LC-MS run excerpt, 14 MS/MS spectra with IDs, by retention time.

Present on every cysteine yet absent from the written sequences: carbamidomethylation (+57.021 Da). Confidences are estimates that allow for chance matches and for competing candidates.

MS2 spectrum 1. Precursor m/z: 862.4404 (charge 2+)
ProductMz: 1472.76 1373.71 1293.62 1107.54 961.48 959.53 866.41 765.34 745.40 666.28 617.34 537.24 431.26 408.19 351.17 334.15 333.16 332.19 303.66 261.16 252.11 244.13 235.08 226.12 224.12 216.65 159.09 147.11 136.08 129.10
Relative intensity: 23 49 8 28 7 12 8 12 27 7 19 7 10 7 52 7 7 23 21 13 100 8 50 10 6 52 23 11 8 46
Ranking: {"NHVGEEVTIGAWVANK": 0.99}
Calculated monoisotopic mass: 1722.8689 Da; Error: -1.6 ppm; Backbone bonds with an ion: 13 of 15; Precursor neutral mass: 1722.866 Da
Interpreted peaks: y1-H2O+ at 129.10; y1+ at 147.11; imm. W at 159.09; a2+ at 224.12; b2-NH3+ at 235.08; y2-NH3+ at 244.13; b2+ at 252.11; y2+ at 261.16; y3+ at 332.19; b3-H2O+ at 333.16; b3-NH3+ at 334.15; b3+ at 351.17; b4+ at 408.19; y4+ at 431.26; b5+ at 537.24; y5+ at 617.34; b6+ at 666.28; y7+ at 745.40; b7+ at 765.34; b8+ at 866.41; y9+ at 959.53; b9-H2O+ at 961.48; b11+ at 1107.54; b12+ at 1293.62; y13+ at 1373.71; y14+ at 1472.76

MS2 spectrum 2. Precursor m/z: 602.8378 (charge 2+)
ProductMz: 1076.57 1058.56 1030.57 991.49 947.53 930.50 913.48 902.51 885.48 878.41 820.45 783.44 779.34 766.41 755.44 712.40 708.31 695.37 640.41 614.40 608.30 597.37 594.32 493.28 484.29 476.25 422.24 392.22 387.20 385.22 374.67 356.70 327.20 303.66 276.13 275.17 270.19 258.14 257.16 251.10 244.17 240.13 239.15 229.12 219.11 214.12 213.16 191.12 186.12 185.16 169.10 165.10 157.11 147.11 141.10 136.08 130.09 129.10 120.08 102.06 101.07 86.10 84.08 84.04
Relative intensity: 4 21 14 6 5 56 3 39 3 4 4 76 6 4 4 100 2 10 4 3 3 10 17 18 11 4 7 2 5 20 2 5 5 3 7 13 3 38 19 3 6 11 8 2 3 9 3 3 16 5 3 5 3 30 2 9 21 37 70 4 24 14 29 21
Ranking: {"RLDVLDAFQK": 0.99}
Calculated monoisotopic mass: 1203.6612 Da; Error: -0.1 ppm; Backbone bonds with an ion: 8 of 9; Precursor neutral mass: 1203.661 Da
Interpreted peaks: imm. Q-NH3 at 84.04; imm. K-NH3 at 84.08; imm. L/I at 86.10; imm. Q at 101.07; imm. F at 120.08; y1-H2O+ at 129.10; y1-NH3+ at 130.09; y1+ at 147.11; internal VL-CO at 185.16; internal AF-CO at 191.12; internal VL at 213.16; internal AF at 219.11; internal LD at 229.12; y2-H2O+ at 257.16; y2-NH3+ at 258.14; b2+ at 270.19; y2+ at 275.17; internal FQ at 276.13; b6++ at 356.70; b3+ at 385.22; b7++ at 392.22; y3+ at 422.24; y4-NH3+ at 476.25; b4+ at 484.29; y4+ at 493.28; parent-NH3++ at 594.32; b5+ at 597.37; y5+ at 608.30; b6-NH3+ at 695.37; b6+ at 712.40; a7+ at 755.44; b7-NH3+ at 766.41; b7+ at 783.44; y7+ at 820.45; a8+ at 902.51; b8-NH3+ at 913.48; b8+ at 930.50; a9+ at 1030.57; b9+ at 1058.56

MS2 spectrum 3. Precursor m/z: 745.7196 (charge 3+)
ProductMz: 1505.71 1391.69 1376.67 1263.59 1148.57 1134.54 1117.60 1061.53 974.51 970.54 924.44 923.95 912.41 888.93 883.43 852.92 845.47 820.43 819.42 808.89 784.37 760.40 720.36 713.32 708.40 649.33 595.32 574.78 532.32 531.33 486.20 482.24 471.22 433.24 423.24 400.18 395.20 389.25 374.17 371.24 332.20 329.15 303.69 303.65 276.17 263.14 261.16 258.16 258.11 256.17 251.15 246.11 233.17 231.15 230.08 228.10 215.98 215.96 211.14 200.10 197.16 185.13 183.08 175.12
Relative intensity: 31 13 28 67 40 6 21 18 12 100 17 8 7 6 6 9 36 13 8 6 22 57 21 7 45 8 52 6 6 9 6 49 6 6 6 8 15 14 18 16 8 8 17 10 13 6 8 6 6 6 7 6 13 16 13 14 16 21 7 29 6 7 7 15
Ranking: {"KFLAAAQEIDSSEHLISGYR": 0.99}
Calculated monoisotopic mass: 2234.1331 Da; Error: +1.7 ppm; Backbone bonds with an ion: 15 of 19; Precursor neutral mass: 2234.137 Da
Interpreted peaks: y1+ at 175.12; internal LA at 185.13; internal AQ at 200.10; internal FL-CO at 233.17; internal HL at 251.15; internal LAA at 256.17; internal QE at 258.11; b2-H2O+ at 258.16; internal FL at 261.16; b2+ at 276.17; internal AQE at 329.15; internal FLA at 332.20; b3-H2O+ at 371.24; b3+ at 389.25; y3+ at 395.20; internal AAQE at 400.18; y7++ at 423.24; y4+ at 482.24; b5+ at 531.33; y10++ at 574.78; y5+ at 595.32; y6+ at 708.40; y14-NH3++ at 808.89; y7+ at 845.47; y15++ at 852.92; y17++ at 923.95; y8+ at 974.51; y9+ at 1061.53; y10+ at 1148.57; y11+ at 1263.59; y12+ at 1376.67; y13+ at 1505.71
Likely interfering peptide: SSAQFPLPMVNTAK/2 at m/z 745.88, with b4+ at 374.17; y4+ at 433.24; y7+ at 760.40; y9+ at 970.54; y10+ at 1117.60

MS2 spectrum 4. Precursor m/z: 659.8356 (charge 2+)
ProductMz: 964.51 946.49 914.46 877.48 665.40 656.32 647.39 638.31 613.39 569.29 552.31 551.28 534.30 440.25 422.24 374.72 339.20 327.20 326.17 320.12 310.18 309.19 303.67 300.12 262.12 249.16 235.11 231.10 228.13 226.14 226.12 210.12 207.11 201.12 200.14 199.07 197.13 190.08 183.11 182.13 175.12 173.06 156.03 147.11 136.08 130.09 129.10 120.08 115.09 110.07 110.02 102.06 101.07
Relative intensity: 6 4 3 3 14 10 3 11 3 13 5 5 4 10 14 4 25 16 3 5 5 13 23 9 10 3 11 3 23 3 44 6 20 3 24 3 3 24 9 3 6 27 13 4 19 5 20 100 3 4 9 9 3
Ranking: {"QVVPQLTESFNG": 0.90}
Calculated monoisotopic mass: 1317.6565 Da; Error: +0.1 ppm; Backbone bonds with an ion: 5 of 11; Precursor neutral mass: 1317.657 Da
Interpreted peaks: a1+ at 101.07; imm. E at 102.06; imm. F at 120.08; y2-NH3+ at 173.06; y2+ at 190.08; internal VP at 197.13; a2+ at 200.14; internal SF-CO at 207.11; b2-H2O+ at 210.12; internal PQ at 226.12; b2+ at 228.13; internal TE at 231.10; internal SF at 235.11; internal FN at 262.12; b3-H2O+ at 309.19; b3-NH3+ at 310.18; y3-NH3+ at 320.12; b3+ at 327.20; internal PQL at 339.20; internal PQLT at 440.25; b5-H2O+ at 534.30; b5+ at 552.31; internal PQLTE at 569.29; b6-H2O+ at 647.39; internal PQLTES at 656.32; b6+ at 665.40; b8-H2O+ at 877.48; b9-H2O+ at 964.51

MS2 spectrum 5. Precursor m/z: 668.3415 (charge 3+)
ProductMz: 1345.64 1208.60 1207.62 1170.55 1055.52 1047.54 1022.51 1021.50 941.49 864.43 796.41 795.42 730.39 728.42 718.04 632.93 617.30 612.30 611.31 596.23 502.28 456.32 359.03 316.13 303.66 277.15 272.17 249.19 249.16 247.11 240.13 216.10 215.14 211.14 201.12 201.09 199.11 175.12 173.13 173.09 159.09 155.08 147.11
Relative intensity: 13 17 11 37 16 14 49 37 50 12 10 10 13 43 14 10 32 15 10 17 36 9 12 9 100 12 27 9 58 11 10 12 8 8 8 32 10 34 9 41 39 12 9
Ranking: {"LYWELKDNPNLDMVPR": 0.99}
Calculated monoisotopic mass: 2001.9982 Da; Error: +2.2 ppm; Backbone bonds with an ion: 9 of 15; Precursor neutral mass: 2002.003 Da
Interpreted peaks: imm. W at 159.09; y1+ at 175.12; a2+ at 249.16; y2+ at 272.17; b2+ at 277.15; y4+ at 502.28; y5+ at 617.30; y6+ at 730.39; y8+ at 941.49; y9+ at 1055.52; y10+ at 1170.55

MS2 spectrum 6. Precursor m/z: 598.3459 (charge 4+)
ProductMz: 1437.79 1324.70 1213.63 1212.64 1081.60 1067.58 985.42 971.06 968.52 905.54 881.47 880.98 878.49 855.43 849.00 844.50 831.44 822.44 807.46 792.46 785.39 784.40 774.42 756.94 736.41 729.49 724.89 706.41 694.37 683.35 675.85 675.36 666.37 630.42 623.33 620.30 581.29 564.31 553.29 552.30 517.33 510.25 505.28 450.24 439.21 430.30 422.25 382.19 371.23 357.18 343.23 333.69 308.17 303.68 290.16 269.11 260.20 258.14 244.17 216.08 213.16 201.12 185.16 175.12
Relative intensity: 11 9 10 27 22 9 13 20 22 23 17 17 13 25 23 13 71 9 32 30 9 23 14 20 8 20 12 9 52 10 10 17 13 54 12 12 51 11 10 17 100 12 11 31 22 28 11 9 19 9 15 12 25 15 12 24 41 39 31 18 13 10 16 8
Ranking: {"AAGIHMILATQRPSVDVISGLIK": 0.99}
Calculated monoisotopic mass: 2389.3515 Da; Error: +1.2 ppm; Backbone bonds with an ion: 12 of 22; Precursor neutral mass: 2389.354 Da
Interpreted peaks: internal VI-CO at 185.16; internal IS at 201.12; internal VI at 213.16; internal ISG at 258.14; y2+ at 260.20; internal HM at 269.11; internal GIH at 308.17; internal ISGL at 371.23; internal IHM at 382.19; a5+ at 422.25; y4+ at 430.30; internal GIHM at 439.21; b5+ at 450.24; y5+ at 517.33; a6+ at 553.29; b6+ at 581.29; y6+ at 630.42; a7+ at 666.37; b7+ at 694.37; y13++ at 706.41; y7+ at 729.49; y14++ at 756.94; y15++ at 792.46; b8+ at 807.46; b16-H2O++ at 822.44; b16++ at 831.44; y8+ at 844.50; y16++ at 849.00; b9+ at 878.49; b17++ at 880.98; y17++ at 905.54; y18++ at 971.06

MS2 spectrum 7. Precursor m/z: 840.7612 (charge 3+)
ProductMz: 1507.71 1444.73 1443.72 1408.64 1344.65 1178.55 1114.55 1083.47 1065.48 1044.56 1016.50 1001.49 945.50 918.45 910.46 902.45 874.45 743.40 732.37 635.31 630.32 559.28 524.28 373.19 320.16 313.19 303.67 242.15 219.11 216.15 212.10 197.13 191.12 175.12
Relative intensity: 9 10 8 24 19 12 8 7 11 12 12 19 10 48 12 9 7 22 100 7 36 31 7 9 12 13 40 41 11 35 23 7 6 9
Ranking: {"AVAFTPNPSKVTELM(ox)WPMTVER": 0.90}
Calculated monoisotopic mass: 2519.2553 Da; Error: +2.6 ppm; Backbone bonds with an ion: 10 of 21; Precursor neutral mass: 2519.262 Da
Interpreted peaks: y1+ at 175.12; internal AF-CO at 191.12; internal PN at 212.10; internal AF at 219.11; b3+ at 242.15; internal AFT at 320.16; internal PNPSK at 524.28; y5+ at 635.31; y6+ at 732.37; y15++ at 910.46; y7+ at 918.45; y8-CH4SO+ at 1001.49; y8+ at 1065.48; y9+ at 1178.55; y11-CH4SO+ at 1344.65; y11+ at 1408.64; y12-CH4SO+ at 1443.72; y12+ at 1507.71

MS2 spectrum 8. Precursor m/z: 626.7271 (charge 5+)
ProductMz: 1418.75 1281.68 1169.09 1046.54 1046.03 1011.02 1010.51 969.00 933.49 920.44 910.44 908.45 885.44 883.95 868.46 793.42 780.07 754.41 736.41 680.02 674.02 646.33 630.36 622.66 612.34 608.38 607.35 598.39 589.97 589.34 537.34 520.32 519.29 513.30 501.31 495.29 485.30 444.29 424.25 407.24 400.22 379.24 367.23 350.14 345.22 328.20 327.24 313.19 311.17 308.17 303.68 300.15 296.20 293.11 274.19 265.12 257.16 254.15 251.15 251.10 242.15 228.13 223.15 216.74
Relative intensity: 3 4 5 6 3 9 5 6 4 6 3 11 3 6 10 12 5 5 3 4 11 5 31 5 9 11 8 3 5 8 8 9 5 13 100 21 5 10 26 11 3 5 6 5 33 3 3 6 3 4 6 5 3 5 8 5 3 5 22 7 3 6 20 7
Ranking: {"HIGVISFNLEGLHPHDVATALDYEGVAVR": 0.99}
Calculated monoisotopic mass: 3128.6043 Da; Error: -1.7 ppm; Backbone bonds with an ion: 19 of 28; Precursor neutral mass: 3128.599 Da
Interpreted peaks: a2+ at 223.15; internal NL at 228.13; b2+ at 251.15; y2-NH3+ at 257.16; internal YE-CO at 265.12; y2+ at 274.19; internal YE at 293.11; internal LEG at 300.15; b3+ at 308.17; y3-NH3+ at 328.20; y3+ at 345.22; a4+ at 379.24; b4+ at 407.24; y4+ at 444.29; y5+ at 501.31; b5+ at 520.32; b6-H2O+ at 589.34; b6+ at 607.35; y6-H2O+ at 612.34; b17+++ at 622.66; y6+ at 630.36; b18+++ at 646.33; y19+++ at 674.02; b19+++ at 680.02; b7-H2O+ at 736.41; b7+ at 754.41; y7+ at 793.42; b8+ at 868.46; b16++ at 883.95; y8+ at 908.45; b17++ at 933.49; b18++ at 969.00; y19++ at 1010.51; b19-NH3++ at 1011.02; b20-H2O++ at 1046.03; b20-NH3++ at 1046.54; b22++ at 1169.09

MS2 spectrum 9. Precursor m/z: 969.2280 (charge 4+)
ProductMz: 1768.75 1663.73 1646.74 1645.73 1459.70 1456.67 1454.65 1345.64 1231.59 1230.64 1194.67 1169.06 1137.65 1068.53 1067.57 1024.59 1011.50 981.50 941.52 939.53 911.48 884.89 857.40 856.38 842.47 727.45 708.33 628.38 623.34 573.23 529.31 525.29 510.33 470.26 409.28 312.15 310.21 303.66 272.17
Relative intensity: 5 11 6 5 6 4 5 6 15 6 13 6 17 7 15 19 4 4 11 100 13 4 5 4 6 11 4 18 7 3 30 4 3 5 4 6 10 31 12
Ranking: {"FDIDAIHQAGYTTETPVIVTNQNDYQPDVVGSLPR": 0.90}
Calculated monoisotopic mass: 3872.8857 Da; Error: -0.7 ppm; Backbone bonds with an ion: 13 of 34; Precursor neutral mass: 3872.883 Da
Interpreted peaks: y2+ at 272.17; internal PVI at 310.21; internal PDV at 312.15; internal PVIV at 409.28; y9++ at 470.26; internal PVIVT at 510.33; y10-H2O++ at 525.29; y5+ at 529.31; y6+ at 628.38; b13-H2O++ at 708.33; y7+ at 727.45; y8+ at 842.47; y9+ at 939.53; b9+ at 1011.50; y10+ at 1067.57; b10+ at 1068.53; y11+ at 1230.64; b11+ at 1231.59; y13+ at 1459.70; b15-H2O+ at 1645.73; b15-NH3+ at 1646.74; b15+ at 1663.73

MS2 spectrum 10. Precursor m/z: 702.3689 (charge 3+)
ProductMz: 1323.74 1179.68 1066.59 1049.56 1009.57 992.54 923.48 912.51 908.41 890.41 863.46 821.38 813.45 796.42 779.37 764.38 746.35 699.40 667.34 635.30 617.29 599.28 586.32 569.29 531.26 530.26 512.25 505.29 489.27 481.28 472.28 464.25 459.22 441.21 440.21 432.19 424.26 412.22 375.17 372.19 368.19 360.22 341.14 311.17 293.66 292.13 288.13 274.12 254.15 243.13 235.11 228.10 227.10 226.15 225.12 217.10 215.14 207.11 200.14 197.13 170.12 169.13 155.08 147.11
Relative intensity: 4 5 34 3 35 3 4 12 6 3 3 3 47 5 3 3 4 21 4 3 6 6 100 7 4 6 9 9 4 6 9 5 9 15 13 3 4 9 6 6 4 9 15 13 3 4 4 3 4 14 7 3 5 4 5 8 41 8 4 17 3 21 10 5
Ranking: {"EIFSASFGSLGPVNLPENVK": 0.99}
Calculated monoisotopic mass: 2104.0841 Da; Error: +0.4 ppm; Backbone bonds with an ion: 13 of 19; Precursor neutral mass: 2104.085 Da
Interpreted peaks: y1+ at 147.11; internal GP at 155.08; internal PV-CO at 169.13; internal PV at 197.13; internal FS-CO at 207.11; a2+ at 215.14; internal FS-H2O at 217.10; b2-H2O+ at 225.12; internal PE at 227.10; internal FS at 235.11; b2+ at 243.13; internal GPV at 254.15; internal SFG-H2O at 274.12; internal SFG at 292.13; y5++ at 293.66; internal PVN at 311.17; internal PEN at 341.14; y3+ at 360.22; internal GPVN at 368.19; b3-H2O+ at 372.19; internal PVNL at 424.26; internal PENV at 440.21; b4-H2O+ at 459.22; y4+ at 489.27; y9++ at 505.29; b5-H2O+ at 530.26; y5-NH3+ at 569.29; y5+ at 586.32; b6-H2O+ at 617.29; b6+ at 635.30; y6+ at 699.40; y7-NH3+ at 796.42; y7+ at 813.45; b8-H2O+ at 821.38; b9-H2O+ at 908.41; y8+ at 912.51; y9-NH3+ at 992.54; y9+ at 1009.57; y10-NH3+ at 1049.56; y10+ at 1066.59; y11+ at 1179.68; y13+ at 1323.74

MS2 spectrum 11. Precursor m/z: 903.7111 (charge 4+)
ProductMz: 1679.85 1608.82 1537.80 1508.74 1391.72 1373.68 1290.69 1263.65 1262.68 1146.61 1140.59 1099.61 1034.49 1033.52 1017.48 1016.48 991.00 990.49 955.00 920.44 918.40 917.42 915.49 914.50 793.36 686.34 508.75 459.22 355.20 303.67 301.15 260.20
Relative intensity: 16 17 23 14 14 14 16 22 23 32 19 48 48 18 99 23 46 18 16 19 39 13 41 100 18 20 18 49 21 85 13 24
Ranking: {"QLANNQHEVPTVGMIATQAAFQYGKPWLEELK": 0.90}
Calculated monoisotopic mass: 3610.8242 Da; Error: -2.5 ppm; Backbone bonds with an ion: 9 of 31; Precursor neutral mass: 3610.815 Da
Interpreted peaks: y2+ at 260.20; internal ATQ at 301.15; internal PTVG at 355.20; b8-H2O++ at 459.22; b9-H2O++ at 508.75; b13-NH3++ at 686.34; y7+ at 914.50; b8-H2O+ at 917.42; b8-NH3+ at 918.40; y16++ at 955.00; b9-H2O+ at 1016.48; b9-NH3+ at 1017.48; b9+ at 1034.49; y9+ at 1099.61; y10+ at 1262.68; y11-NH3+ at 1373.68; y12+ at 1537.80; y13+ at 1608.82; y14+ at 1679.85

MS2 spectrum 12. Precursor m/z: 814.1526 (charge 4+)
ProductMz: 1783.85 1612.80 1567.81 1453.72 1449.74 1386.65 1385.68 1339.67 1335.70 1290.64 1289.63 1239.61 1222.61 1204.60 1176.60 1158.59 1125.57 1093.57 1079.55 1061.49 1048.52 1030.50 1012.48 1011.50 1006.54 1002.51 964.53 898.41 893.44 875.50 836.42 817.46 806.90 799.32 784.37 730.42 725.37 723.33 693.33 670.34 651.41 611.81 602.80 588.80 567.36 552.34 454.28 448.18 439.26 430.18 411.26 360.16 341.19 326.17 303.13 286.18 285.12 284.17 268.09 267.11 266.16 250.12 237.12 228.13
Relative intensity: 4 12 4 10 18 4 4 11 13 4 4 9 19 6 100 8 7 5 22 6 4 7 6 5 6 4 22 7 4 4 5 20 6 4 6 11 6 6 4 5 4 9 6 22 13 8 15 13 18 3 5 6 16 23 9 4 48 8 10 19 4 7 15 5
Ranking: {"NSTYPIDLIVSHMSEINYPDFSYLLGHK": 0.90}
Calculated monoisotopic mass: 3252.5802 Da; Error: +0.4 ppm; Backbone bonds with an ion: 13 of 27; Precursor neutral mass: 3252.581 Da
Interpreted peaks: internal IN at 228.13; y2-H2O+ at 266.16; y2+ at 284.17; b3-H2O+ at 285.12; b3+ at 303.13; internal PID at 326.17; y3+ at 341.19; internal PDF at 360.16; internal PIDL at 439.26; b4-H2O+ at 448.18; y4+ at 454.28; internal PIDLI at 552.34; y5+ at 567.36; y10++ at 588.80; internal PIDLIV at 651.41; y11++ at 670.34; internal PDFSYL at 723.33; y6+ at 730.42; y7+ at 817.46; y8+ at 964.53; b18-H2O++ at 1030.50; y9+ at 1079.55; y10-H2O+ at 1158.59; y10+ at 1176.60; y22++ at 1289.63; y11+ at 1339.67; y12+ at 1453.72; b16-NH3+ at 1783.85

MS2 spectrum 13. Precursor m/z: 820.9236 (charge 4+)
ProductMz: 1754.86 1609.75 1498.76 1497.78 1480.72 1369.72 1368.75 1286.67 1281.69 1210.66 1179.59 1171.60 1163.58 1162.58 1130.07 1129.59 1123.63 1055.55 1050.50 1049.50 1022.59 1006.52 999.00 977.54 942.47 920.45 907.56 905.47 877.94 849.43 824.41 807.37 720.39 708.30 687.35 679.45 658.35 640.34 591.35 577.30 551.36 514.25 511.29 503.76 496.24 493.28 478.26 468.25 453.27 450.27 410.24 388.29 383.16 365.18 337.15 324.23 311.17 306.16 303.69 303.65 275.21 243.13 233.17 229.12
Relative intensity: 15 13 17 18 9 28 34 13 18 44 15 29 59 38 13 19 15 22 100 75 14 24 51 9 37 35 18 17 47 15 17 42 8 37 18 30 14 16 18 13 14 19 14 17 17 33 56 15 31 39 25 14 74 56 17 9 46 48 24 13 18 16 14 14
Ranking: {"EVGDLPVNVTFIIEGAEESASTDLDKYLKK": 0.99}
Calculated monoisotopic mass: 3279.6762 Da; Error: -3.3 ppm; Backbone bonds with an ion: 20 of 29; Precursor neutral mass: 3279.665 Da
Interpreted peaks: b2+ at 229.12; y2+ at 275.21; internal PVN at 311.17; b4-H2O+ at 383.16; y3+ at 388.29; internal PVNV at 410.24; b5-H2O+ at 496.24; internal PVNVT at 511.29; b5+ at 514.25; y4+ at 551.36; internal PVNVTF at 658.35; y5+ at 679.45; b8+ at 824.41; y15++ at 849.43; y16++ at 877.94; b9-H2O+ at 905.47; y7+ at 907.56; y17++ at 942.47; y18++ at 999.00; b10-H2O+ at 1006.52; y8+ at 1022.59; y19++ at 1055.55; y9+ at 1123.63; b11+ at 1171.60; y21++ at 1179.59; y10+ at 1210.66; y11+ at 1281.69; y12+ at 1368.75; y13+ at 1497.78; y16+ at 1754.86

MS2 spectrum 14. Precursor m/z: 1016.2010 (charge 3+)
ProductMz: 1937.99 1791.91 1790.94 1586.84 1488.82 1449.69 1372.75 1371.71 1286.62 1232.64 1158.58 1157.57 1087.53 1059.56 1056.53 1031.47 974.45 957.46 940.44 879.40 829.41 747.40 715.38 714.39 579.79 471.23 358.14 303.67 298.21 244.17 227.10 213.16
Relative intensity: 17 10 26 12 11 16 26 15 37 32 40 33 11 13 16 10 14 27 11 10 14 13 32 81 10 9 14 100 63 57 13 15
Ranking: {"LAAEFSPEELAQYILTLTVQDPEMLPK": 0.90}
Calculated monoisotopic mass: 3045.5620 Da; Error: +6.3 ppm; Backbone bonds with an ion: 12 of 26; Precursor neutral mass: 3045.581 Da
Interpreted peaks: internal PE at 227.10; y2+ at 244.17; internal PEM at 358.14; internal PEML at 471.23; y6+ at 714.39; y7+ at 829.41; y8-NH3+ at 940.44; y8+ at 957.46; b9+ at 974.45; y9+ at 1056.53; b10+ at 1087.53; y10+ at 1157.57; b11+ at 1158.58; b12+ at 1286.62; y12+ at 1371.71; b13+ at 1449.69

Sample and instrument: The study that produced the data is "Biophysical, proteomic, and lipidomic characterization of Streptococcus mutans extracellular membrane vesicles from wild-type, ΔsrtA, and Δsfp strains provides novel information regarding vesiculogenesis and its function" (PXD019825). Sample source (organism): Streptococcus mutans serotype C. Sample details: material: cytoplasmic membrane; medium: Terleckyj defined medium; genotype: wild type. Protein cleavage by trypsin. The peptides were measured on Q Exactive HF.